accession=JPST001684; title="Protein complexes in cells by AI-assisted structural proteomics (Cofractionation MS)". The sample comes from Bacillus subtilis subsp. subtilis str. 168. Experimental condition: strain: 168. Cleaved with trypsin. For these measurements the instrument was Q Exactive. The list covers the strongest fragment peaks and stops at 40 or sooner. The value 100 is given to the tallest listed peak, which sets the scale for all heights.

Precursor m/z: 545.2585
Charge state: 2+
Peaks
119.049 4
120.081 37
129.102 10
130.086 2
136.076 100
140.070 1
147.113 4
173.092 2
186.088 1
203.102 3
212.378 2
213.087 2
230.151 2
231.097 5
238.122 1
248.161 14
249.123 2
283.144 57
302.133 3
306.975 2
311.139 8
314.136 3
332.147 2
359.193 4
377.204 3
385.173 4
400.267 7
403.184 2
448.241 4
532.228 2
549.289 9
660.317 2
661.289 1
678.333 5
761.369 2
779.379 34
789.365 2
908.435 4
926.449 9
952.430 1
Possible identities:
1. YFTETAETK [confident]
Modified residues: none; Monoisotopic mass: 1088.5026 Da; Share of listed intensity explained: 91%; Cleavages seen: 8 of 8; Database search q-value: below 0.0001; From protein: Surfactin synthase subunit 2 (srfAB, Q04747); Location: 3451-3459; Species: Bacillus subtilis
Peak labels: 120.081 (F immonium), 129.102 (y1-H2O), 130.086 (y1-NH3), 136.076 (Y immonium), 147.113 (y1), 173.092 (internal-TA), 203.102 (internal-TE-CO), 213.087 (internal-TE-H2O), 230.151 (y2-H2O), 231.097 (internal-TE), 248.161 (y2), 249.123 (internal-FT), 283.144 (a2), 302.133 (internal-ETA), 311.139 (b2), 314.136 (internal-TET-H2O), 332.147 (internal-TET), 359.193 (y3-H2O), 377.204 (y3), 403.184 (internal-TETA), 448.241 (y4), 549.289 (y5), 660.317 (y6-H2O), 678.333 (y6), 761.369 (y7-H2O), 779.379 (y7), 908.435 (y8-H2O), 926.449 (y8)